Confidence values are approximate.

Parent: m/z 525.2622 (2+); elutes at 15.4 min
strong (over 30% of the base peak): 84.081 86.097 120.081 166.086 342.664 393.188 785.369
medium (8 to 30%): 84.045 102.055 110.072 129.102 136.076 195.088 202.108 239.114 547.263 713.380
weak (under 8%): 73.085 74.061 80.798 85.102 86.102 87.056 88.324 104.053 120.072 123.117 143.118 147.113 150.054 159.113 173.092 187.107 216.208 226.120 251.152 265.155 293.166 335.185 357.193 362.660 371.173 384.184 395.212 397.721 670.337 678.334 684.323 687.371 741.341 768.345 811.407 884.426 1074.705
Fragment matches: 120.081: immonium F; 785.369: b7; 166.086: y1; 393.188: b7^2; 110.072: immonium H; 239.114: b2; 74.061: a1; 395.212: b3; 884.426: b8; 265.155: y2; 768.345: b7-NH3; 384.184: b7-H2O^2; 670.337: b6; 811.407: y7
Best match: THRAFGDVF
Estimated confidence: very likely, 95%
Elemental formula: C48H68N14O13; Monoisotopic mass: 1048.5090 Da; Intensity explained: 55%; Protein match: PRKCA-binding protein (PICK1, Q9NRD5); Protein positions: 183-191; Neutral mass: 1048.510 Da

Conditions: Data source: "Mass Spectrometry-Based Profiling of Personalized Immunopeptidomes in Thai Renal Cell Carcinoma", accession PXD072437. The origin of the sample is Homo sapiens. Sample conditions: material: kidney tumour tissue; clinical group: renal cell carcinoma; extract: HLA class I immunopeptides (W6/32 immunoprecipitation); fraction: 3. No protease step here; the peptides were measured undigested. The experiment used Q Exactive HF as its mass spectrometer.